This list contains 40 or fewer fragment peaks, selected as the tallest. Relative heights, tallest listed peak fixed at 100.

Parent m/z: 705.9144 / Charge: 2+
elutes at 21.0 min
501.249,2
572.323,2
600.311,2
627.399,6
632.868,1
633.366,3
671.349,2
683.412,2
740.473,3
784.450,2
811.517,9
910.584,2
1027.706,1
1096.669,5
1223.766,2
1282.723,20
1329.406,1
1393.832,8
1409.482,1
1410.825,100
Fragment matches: 501.25 is b4, 572.32 is a5, 600.31 is b5, 627.40 is y5, 632.87 is b11^2, 633.37 is y11-NH3^2, 671.35 is b6, 740.47 is y6, 784.45 is b7, 811.52 is y7, 910.58 is y8, 1096.67 is y9, 1282.72 is y11, 1410.83 is parent
Sequence: KGEWVALNPLRK (firm, 99%)
Mods: none
Chemical formula: C65H107N19O16
Share of listed intensity explained: 91%
Bond coverage: 7 of 11
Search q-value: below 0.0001
Protein: Complement factor H (CFH, P08603)
Species: Homo sapiens
Observed mass: 1409.814 Da

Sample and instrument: The sample was sourced from Homo sapiens. Leaflet tissue homogenised in T-PER with protease inhibitors, acetone precipitation, urea, DTT/iodoacetamide, trypsin digestion, C18 ZipTip desalting; nanoUHPLC C18 (Bruker Fifteen column), timsTOF Pro DDA-PASEF, positive mode. The proteins had been digested by trypsin.